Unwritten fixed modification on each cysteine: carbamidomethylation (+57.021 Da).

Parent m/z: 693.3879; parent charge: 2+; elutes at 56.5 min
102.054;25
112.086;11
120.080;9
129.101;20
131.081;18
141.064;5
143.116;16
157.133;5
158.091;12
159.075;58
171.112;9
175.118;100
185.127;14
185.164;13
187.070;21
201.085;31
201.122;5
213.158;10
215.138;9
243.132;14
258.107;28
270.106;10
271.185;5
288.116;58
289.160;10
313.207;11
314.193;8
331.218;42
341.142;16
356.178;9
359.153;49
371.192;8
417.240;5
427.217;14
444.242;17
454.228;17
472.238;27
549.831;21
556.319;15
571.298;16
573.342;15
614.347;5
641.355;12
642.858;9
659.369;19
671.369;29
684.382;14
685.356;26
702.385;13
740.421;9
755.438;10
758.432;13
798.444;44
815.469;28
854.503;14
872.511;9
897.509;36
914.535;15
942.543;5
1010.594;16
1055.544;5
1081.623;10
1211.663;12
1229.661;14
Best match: TGEALVIELERR [99%]
PTMs: none | Share of listed intensity explained: 80% | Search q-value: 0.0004 | Protein match: Small ribosomal subunit protein uS4 (rpsD, Q9KXP5) | Residues: 82-93 | Protein's organism: Streptomyces coelicolor | Measured neutral mass: 1384.761 Da
Ions assigned: 175.118 -> y1 | 288.116 -> b3 | 159.075 -> b2 | 359.153 -> b4 | 798.444 -> y6-NH3 | 331.218 -> y2 | 897.509 -> y7-NH3 | 201.085 -> int. EA | 815.469 -> y6 | 258.107 -> int. GEA | 472.238 -> b5 | 685.356 -> y5-NH3 | 102.054 -> imm. E | 187.070 -> int. GE | 549.831 -> y9^2 | 131.081 -> a2 | 454.228 -> b5-H2O | 444.242 -> a5 | 341.142 -> b4-H2O | 571.298 -> b6 | 1010.594 -> y8-NH3 | 556.319 -> y4-NH3 | 914.535 -> y7 | 573.342 -> y4 | 684.382 -> b7 | 243.132 -> int. IE | 185.127 -> int. AL | 185.164 -> int. LV-CO | 702.385 -> y5 | 1211.663 -> b11 | 158.091 -> y1-NH3 | 313.207 -> y2-H2O | 112.086 -> imm. R-NH3 | 213.158 -> int. LV | 1081.623 -> y9-NH3 | 270.106 -> b3-H2O | 215.138 -> int. IE-CO | 642.858 -> y11^2 | 314.193 -> y2-NH3 | 371.192 -> int. GEAL | 157.133 -> int. AL-CO | 614.347 -> y10^2 | 141.064 -> b2-H2O | 1055.544 -> b10

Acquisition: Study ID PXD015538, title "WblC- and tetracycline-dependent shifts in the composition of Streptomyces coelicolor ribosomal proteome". Species: Streptomyces coelicolor A3(2). The sample: strain: A3(2); material: 70S ribosome fraction; genotype: wblC deletion mutant; treatment: tetracycline; dose: 0.25 µg/ml; time: 2 h. Cleavage enzyme: trypsin. MS2 spectra: HCD, acquired on Q Exactive.